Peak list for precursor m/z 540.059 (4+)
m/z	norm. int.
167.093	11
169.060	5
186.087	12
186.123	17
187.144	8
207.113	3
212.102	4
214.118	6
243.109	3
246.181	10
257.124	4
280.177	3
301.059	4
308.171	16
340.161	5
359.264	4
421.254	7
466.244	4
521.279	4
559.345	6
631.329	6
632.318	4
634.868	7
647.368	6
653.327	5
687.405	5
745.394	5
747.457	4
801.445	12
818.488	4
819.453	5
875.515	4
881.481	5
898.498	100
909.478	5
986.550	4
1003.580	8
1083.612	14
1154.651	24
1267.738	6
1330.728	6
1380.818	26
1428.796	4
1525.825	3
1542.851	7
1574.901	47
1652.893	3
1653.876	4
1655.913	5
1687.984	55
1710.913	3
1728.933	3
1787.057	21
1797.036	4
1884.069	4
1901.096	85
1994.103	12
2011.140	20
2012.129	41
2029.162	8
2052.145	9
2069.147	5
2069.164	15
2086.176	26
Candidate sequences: {"AGQNVLH[Carbamidomethyl]ILAGKPNQAEIVK": 0.80, "none of these": 0.20}
Fragment assignments: internal GQ = 186.087, internal GK = 186.123, internal PN = 212.102, internal NV = 214.118, internal QN = 243.109, y2 = 246.181, b3 = 257.124, y5²⁺ = 280.177, internal LH[Carbamidomethyl] = 308.171, internal PNQ = 340.161, y3 = 359.264, internal LH[Carbamidomethyl]I = 421.254, internal NVLH[Carbamidomethyl] = 521.279, y5 = 559.345, internal PNQAEI = 653.327, y6 = 687.405, y7 = 801.445, y8-NH3 = 881.481, y8 = 898.498, b9-NH3 = 986.550, y10 = 1083.612, y11 = 1154.651, y12 = 1267.738, y13 = 1380.818, y14 = 1574.901, b16-NH3 = 1652.893, y15 = 1687.984, y16 = 1787.057, y17-NH3 = 1884.069, y17 = 1901.096, y18-NH3 = 2012.129, y18 = 2029.162, y19-NH3 = 2069.147, y19 = 2086.176

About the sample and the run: Species sampled: Flavobacterium johnsoniae. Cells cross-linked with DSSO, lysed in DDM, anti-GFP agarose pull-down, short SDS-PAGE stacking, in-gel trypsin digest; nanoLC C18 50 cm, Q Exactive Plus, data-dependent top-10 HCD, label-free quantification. Digestion protease: trypsin. Instrument = Q Exactive Plus. Fragment peaks have been charge-reduced to 1+ wherever their charge could be determined.